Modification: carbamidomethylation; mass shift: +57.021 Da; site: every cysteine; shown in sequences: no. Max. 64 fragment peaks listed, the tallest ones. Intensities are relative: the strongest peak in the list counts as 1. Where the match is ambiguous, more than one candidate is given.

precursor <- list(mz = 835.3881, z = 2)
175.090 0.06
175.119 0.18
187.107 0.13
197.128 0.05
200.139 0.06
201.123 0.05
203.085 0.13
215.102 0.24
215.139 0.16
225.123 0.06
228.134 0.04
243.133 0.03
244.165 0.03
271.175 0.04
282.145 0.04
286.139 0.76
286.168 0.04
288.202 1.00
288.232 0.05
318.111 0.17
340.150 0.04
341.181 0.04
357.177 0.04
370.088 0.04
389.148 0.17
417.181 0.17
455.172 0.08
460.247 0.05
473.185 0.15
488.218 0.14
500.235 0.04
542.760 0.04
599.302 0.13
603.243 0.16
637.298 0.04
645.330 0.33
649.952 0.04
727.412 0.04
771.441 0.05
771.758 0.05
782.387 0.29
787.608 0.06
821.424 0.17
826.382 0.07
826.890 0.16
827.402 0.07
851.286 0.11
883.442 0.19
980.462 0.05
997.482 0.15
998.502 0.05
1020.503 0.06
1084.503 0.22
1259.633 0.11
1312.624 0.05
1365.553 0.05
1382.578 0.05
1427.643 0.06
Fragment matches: y(2) at 288.20, GDL internal at 286.14, y(6) at 645.33, y(7) at 782.39, y(10) at 1084.50, y(8) at 883.44, y(1) at 175.12, a(2) at 215.14, precursor-NH3^2+ at 826.89, y(9) at 997.48, b(4) at 473.19, y(11)^2+ at 599.30, b(4)-H2O at 455.17, precursor-H2O^2+ at 826.38, y(13) at 1427.64, b(2)-H2O at 225.12, y(4) at 460.25, b(13) at 1382.58, b(13)-NH3 at 1365.55, y(12) at 1312.62, LS internal at 201.12, y(9)-NH3 at 980.46, y(10)^2+ at 542.76, b(3)-H2O at 340.15, y(2)-NH3 at 271.18, b(2) at 243.13
Best match: ELDDLSNTHGQGDLR
Certainty: 0.99
Could also be: nothing close
Modified residues: none
Elemental formula: C67H108N22O28
Monoisotopic mass: 1668.7703 Da
Precursor error: -5.2 ppm
Bonds covered: 11 of 14
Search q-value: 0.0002
Precursor neutral mass: 1668.762 Da

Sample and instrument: Experimental condition: organism: marine phytoplankton community (marine metagenome); material: seawater particulate biomass on GFF filter; setting: coastal Antarctic surface ocean, shipboard incubation. Enzyme: trypsin. Spectra from Orbitrap Fusion.